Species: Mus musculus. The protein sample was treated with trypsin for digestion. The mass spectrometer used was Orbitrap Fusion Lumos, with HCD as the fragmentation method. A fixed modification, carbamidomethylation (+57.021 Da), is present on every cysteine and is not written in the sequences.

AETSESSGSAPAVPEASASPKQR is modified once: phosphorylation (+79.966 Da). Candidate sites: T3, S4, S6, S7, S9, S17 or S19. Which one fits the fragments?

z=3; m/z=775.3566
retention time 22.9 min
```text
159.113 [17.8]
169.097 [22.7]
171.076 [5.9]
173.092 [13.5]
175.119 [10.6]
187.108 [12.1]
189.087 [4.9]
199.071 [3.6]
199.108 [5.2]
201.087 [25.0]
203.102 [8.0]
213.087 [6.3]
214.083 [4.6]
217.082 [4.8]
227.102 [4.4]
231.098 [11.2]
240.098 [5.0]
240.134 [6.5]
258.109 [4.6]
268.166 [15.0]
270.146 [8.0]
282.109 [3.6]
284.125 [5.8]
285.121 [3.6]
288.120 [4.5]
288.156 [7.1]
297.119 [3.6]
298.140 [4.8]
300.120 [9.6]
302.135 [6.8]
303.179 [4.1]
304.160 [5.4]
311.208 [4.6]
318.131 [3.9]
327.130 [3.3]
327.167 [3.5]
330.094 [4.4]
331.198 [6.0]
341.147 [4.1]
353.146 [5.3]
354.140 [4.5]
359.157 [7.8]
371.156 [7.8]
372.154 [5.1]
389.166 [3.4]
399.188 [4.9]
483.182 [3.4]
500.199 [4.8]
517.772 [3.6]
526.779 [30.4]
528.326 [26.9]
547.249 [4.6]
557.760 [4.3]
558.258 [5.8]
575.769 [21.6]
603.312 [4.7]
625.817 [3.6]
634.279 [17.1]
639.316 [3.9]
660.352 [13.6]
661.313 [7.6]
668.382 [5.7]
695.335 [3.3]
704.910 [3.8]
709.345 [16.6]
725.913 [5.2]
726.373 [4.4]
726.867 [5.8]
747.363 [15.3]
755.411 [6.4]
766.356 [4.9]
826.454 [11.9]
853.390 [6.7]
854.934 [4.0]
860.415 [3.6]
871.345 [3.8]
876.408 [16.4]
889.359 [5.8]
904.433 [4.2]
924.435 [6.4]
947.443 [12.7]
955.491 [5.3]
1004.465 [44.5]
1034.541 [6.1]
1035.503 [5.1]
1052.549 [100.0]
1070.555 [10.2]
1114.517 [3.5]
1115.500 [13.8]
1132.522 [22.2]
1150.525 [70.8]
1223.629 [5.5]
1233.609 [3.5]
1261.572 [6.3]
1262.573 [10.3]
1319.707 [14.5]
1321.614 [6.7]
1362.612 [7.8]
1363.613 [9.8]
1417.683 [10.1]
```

The modification must be on S19, not on S17, to fit y5 at 695.335 and y6 at 766.356. Evidence: y10^2+ at 575.769, y13^2+ at 709.345 and y10 at 1150.525. Fits S19. Does not fit S9. Judged by y10^2+ at 575.769, y13^2+ at 709.345 and y10 at 1150.525, the fit is to S19 and not to S7. The answer is S19, corresponding to AETSESSGSAPAVPEASAS(ph)PKQR.

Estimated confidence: 0.99
Identified fragments:
169.097	internal AP
171.076	internal TS-H2O
173.092	a2
175.119	y1
189.087	internal TS
199.071	internal SE-H2O
199.108	internal PE-CO
201.087	b2
203.102	internal ET-CO
213.087	internal ET-H2O
217.082	internal SE
227.102	internal PE
231.098	internal ET
240.134	internal APA
268.166	internal PAV
284.125	b3-H2O
288.120	internal EAS
298.140	internal PEA
300.120	internal ETS-H2O
302.135	b3
303.179	y2
318.131	internal ETS
327.167	internal SAPA
359.157	internal EASA
371.156	b4-H2O
389.166	b4
500.199	b5-H2O
526.779	y10-H3PO4^2+
528.326	y4
575.769	y10^2+
660.352	y13-H3PO4^2+
668.382	y6-H3PO4
695.335	y5
709.345	y13^2+
755.411	y7-H3PO4
766.356	y6
826.454	y8-H3PO4
853.390	y7
854.934	y18-H3PO4^2+
860.415	y17^2+
889.359	b10-H2O
924.435	y8
955.491	y9-H3PO4
1052.549	y10-H3PO4
1132.522	y10-H2O
1150.525	y10
1319.707	y13-H3PO4
1417.683	y13
Probable co-eluting peptide: SVTEQGAELSNEER/2 at m/z 774.86, with b2 187.108, b3 288.156, y2 304.160, y4 547.249, y5 634.279, y6 747.363, y7 876.408, y8 947.443, y9 1004.465, y11 1261.572, y12 1362.612